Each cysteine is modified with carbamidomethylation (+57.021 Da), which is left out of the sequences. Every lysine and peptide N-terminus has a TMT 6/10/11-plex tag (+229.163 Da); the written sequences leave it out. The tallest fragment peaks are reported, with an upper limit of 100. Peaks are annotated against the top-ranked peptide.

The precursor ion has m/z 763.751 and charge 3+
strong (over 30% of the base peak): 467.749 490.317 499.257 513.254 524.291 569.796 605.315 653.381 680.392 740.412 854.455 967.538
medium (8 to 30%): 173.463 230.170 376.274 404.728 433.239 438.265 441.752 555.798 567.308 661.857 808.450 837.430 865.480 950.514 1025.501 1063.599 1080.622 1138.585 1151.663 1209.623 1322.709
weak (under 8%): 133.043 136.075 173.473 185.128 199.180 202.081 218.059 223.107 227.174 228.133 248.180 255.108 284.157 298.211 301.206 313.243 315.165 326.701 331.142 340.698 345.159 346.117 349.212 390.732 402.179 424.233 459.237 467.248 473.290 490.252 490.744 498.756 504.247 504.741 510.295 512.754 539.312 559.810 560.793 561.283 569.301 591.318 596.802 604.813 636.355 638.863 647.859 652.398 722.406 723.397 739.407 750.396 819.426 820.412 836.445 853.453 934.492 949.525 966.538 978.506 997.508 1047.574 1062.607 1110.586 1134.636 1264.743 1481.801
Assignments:
- y1, 376.274
- y2, 490.317
- y3, 653.381
- y4, 740.412
- y5, 854.455
- y6, 967.538
- y7, 1080.622
- y8, 1151.663
- y9, 1264.743
- y11, 1481.801
- b1, 301.206
- b2, 438.265
- b3, 567.308
- b3(2+), 284.157
- b4, 680.392
- b4(2+), 340.698
- b5, 808.450
- b5(2+), 404.728
- b6(2+), 433.239
- b7, 1025.501
- b7(2+), 513.254
- b8, 1138.585
- b8(2+), 569.796
- b9, 1209.623
- b9(2+), 605.315
- b10, 1322.709
- b10(2+), 661.857
- y2-NH3, 473.290
- y3-NH3, 636.355
- y4-H2O, 722.406
- y5-H2O, 836.445
- y5-NH3, 837.430
- y6-H2O, 949.525
- y6-NH3, 950.514
- y7-H2O, 1062.607
- y7-NH3, 1063.599
- y8-NH3, 1134.636
- y13-NH3(2+), 853.453
- b6-H2O(2+), 424.233
- b7-H2O(2+), 504.247
- b7-NH3(2+), 504.741
- b8-H2O(2+), 560.793
- b8-NH3(2+), 561.283
- b9-NH3(2+), 596.802
- a3, 539.312
- a4, 652.398
- a7, 997.508
- a8, 1110.586
- LA internal, 185.128
- LL-CO internal, 199.180
- NS internal, 202.081
- GC internal, 218.059
- LL internal, 227.174
- LN internal, 228.133
- LAL internal, 298.211
- LNS internal, 315.165
- GCL internal, 331.142
- CLA internal, 345.159
- QGC internal, 346.117
- GCLA internal, 402.179
- immonium C(cam), 133.043
- immonium Y, 136.075
- whole tag, 230.170
Candidate: AHEIQGCLALLNSYNK (99%)
Modifications: only the fixed ones; Elemental formula: C95[13C]8H167N25[15N]2O29S; Calculated mass: 2288.2353 Da; Bonds covered: 15 of 15; Organism: Chaetomium thermophilum; Observed mass: 2288.231 Da

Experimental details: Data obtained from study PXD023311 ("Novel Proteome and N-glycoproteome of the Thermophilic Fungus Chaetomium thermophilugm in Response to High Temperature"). Biological source: Thermochaetoides thermophila. Sample details: strain: CGMCC 3.17990; material: mycelium; medium: CCM medium; time: 3 days growth; temperature: 30, 50 and 55 °C mixed in one TMT set; fraction: 18. Enzyme: trypsin. MS instrument: Q Exactive Plus | fragmentation: HCD.